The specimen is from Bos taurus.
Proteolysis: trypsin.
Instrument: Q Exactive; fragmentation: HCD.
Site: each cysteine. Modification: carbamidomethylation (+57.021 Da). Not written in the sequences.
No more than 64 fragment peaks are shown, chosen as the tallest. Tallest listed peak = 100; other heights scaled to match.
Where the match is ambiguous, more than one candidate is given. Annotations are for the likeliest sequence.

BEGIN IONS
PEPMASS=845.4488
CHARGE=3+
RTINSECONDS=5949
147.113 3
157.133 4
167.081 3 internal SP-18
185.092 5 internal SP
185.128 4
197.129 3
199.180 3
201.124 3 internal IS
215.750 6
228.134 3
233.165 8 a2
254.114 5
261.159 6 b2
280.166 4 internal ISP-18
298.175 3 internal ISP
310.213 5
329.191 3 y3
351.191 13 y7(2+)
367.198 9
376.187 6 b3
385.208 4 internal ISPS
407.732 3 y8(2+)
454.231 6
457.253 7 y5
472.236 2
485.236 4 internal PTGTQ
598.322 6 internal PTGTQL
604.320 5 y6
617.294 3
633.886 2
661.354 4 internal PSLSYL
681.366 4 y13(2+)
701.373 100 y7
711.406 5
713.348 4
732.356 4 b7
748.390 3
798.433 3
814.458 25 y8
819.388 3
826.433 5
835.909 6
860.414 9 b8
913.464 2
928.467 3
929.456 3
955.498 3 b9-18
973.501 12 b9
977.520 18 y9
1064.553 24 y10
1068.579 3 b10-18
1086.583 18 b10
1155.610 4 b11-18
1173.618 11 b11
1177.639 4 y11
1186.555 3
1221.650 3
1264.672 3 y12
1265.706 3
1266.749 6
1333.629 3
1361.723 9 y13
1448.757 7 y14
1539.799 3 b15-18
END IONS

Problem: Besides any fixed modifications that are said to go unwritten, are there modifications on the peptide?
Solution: Negative.

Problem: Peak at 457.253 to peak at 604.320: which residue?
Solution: The distance between the peaks is 147.067, which fits the residue mass of phenylalanine (F), 147.068.

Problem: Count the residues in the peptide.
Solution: 24 residues in total.

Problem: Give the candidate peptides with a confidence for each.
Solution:
1) FLDPTGTQLISPSLSYLPFGAGPR: 99%

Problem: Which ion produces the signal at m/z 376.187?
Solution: m/z 376.187: b3, the first 3 residues (FLD), charge 1+.

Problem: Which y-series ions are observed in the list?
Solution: y3, y5, y6, y7, y8, y9, y10, y11, y12, y13 and y14.

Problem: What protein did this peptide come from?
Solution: Steroid 17-alpha-hydroxylase/17,20 lyase (CYP17A1, P05185), residues 417 to 440.